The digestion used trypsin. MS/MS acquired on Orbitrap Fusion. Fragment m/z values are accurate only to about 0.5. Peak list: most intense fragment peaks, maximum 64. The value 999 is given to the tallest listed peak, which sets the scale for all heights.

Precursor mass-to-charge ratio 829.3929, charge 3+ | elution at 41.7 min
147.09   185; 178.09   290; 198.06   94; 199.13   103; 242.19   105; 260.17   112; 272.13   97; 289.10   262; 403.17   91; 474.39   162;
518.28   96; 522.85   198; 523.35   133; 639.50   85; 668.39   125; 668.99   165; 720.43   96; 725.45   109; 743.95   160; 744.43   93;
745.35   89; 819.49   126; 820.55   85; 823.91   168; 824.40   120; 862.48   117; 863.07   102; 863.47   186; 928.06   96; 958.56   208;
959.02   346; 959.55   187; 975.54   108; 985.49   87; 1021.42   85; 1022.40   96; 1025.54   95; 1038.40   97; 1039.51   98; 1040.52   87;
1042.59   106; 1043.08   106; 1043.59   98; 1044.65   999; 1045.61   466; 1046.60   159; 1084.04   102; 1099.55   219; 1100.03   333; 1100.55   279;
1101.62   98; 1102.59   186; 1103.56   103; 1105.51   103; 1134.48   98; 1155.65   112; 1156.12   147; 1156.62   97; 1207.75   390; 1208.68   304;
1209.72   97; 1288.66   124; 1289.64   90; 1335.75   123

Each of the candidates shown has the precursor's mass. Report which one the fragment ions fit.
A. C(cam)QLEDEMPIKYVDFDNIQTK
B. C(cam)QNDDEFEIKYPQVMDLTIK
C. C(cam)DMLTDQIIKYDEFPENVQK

Candidate B, C(cam)QNDDEFEIKYPQVMDLTIK. For the b and y ions, the match counts are 4 for A, 18 for B and 3 for C.

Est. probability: 99%
Assignments: y1 (147.09) | y2-H2O (242.19) | y2 (260.17) | b2-NH3 (272.13) | b2 (289.10) | b3 (403.17) | y4 (474.39) | b4 (518.28) | y9^2 (522.85) | y11^2 (668.39) | y6 (720.43) | y7 (819.49) | y7+i (820.55) | y14^2 (863.07) | y16^2 (985.49) | b8 (1038.40) | y17^2 (1042.59) | y9 (1044.65) | y9+i (1045.61) | y18^2 (1100.03) | b9-NH3 (1134.48) | y10 (1207.75) | y10+i (1208.68) | y11 (1335.75)